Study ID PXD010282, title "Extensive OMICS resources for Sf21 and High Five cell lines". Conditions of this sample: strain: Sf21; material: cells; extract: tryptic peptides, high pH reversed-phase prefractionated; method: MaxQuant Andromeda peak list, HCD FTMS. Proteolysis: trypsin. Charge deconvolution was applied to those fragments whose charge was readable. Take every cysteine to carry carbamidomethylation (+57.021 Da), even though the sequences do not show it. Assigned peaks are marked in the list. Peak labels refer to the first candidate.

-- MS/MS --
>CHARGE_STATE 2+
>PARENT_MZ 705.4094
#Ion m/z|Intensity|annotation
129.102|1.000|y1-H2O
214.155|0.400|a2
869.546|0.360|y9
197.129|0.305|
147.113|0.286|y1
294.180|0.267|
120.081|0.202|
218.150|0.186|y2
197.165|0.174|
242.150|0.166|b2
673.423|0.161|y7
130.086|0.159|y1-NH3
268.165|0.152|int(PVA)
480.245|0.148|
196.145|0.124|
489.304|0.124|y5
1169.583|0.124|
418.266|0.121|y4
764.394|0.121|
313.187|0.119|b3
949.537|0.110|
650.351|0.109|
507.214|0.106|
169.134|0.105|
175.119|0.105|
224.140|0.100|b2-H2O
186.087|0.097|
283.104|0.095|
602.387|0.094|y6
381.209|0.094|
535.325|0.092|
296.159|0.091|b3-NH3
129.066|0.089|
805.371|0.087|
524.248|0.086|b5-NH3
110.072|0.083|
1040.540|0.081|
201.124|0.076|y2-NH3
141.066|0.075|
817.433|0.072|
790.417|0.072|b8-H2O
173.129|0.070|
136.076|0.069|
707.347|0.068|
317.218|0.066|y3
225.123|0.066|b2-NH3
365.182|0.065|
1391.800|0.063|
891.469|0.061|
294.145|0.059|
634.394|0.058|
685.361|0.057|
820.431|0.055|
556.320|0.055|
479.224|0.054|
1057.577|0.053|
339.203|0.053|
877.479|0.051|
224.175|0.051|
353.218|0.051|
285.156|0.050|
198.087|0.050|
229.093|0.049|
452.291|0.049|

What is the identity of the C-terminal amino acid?
Lysine, written K.

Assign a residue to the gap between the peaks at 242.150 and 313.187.
The separation is 71.037, consistent with alanine (A) at residue mass 71.037.

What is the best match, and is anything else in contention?
QLANNPVALATVAK (99%)